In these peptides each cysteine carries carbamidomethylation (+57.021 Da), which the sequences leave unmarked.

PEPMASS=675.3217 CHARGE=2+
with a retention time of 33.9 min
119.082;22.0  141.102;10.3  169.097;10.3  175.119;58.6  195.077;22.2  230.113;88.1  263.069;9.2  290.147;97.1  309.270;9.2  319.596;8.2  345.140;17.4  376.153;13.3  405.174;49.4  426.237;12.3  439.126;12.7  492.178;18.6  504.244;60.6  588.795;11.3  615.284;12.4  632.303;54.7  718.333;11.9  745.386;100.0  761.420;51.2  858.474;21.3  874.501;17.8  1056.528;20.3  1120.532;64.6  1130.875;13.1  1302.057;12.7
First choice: TQDM[Oxidation]ILQVDDR
Estimated probability: 0.99
Lower-ranked matches: -
PTMs: oxidation on M4 | Formula: C54H92N16O22S | Bonds covered: 9 of 10 | Precursor neutral mass: 1348.629 Da | Order taken from the database: T1-Q2
Fragment matches: y1 175.119, y2 290.147, y3 405.174, y4 504.244, y5 632.303, y6 745.386, y7 858.474, y9 1120.532, b2 230.113, b3 345.140, b4 492.178, y5-NH3 615.284, y9-CH4SO 1056.528, internal DM[Oxidation] 263.069, internal DM[Oxidation]I 376.153

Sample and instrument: This one is from Homo sapiens. Fragmentation used: HCD.